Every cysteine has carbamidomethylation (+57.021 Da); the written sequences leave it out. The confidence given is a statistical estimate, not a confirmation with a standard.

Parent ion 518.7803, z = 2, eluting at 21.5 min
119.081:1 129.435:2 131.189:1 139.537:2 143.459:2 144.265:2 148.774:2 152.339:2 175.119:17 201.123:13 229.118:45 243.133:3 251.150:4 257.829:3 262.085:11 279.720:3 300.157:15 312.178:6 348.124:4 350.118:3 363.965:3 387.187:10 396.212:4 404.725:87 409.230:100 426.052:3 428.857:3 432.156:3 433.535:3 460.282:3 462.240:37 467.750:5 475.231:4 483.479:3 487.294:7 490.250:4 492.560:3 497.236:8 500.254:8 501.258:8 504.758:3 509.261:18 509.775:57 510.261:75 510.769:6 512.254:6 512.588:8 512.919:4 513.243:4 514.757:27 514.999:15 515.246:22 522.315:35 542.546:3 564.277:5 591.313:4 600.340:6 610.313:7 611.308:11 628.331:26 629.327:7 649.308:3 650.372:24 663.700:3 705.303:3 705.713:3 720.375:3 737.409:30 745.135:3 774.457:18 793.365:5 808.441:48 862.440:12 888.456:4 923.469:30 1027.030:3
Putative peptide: IDASQLPHR [99%]
Modified residues: none; Theoretical neutral mass: 1035.5461 Da; Error: -0.1 ppm; Intensity explained: 65%; Backbone bonds with an ion: 8 of 8; Measured neutral mass: 1035.546 Da; Order not shown by the fragments: none
What each peak is: y(1) at 175.119; a(2) at 201.123; b(2) at 229.118; b(3) at 300.157; y(2) at 312.178; b(4) at 387.187; y(7)-NH3 2+ at 396.212; y(7) 2+ at 404.725; y(3) at 409.230; y(8) 2+ at 462.240; b(5)-H2O at 497.236; p-H2O 2+ at 509.775; b(5) at 515.246; y(4) at 522.315; b(6)-H2O at 610.313; b(6)-NH3 at 611.308; b(6) at 628.331; y(5) at 650.372; y(6)-NH3 at 720.375; y(6) at 737.409; y(7) at 808.441; b(8) at 862.440; y(8) at 923.469

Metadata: The method of fragmentation was HCD. Source: synthetic peptides.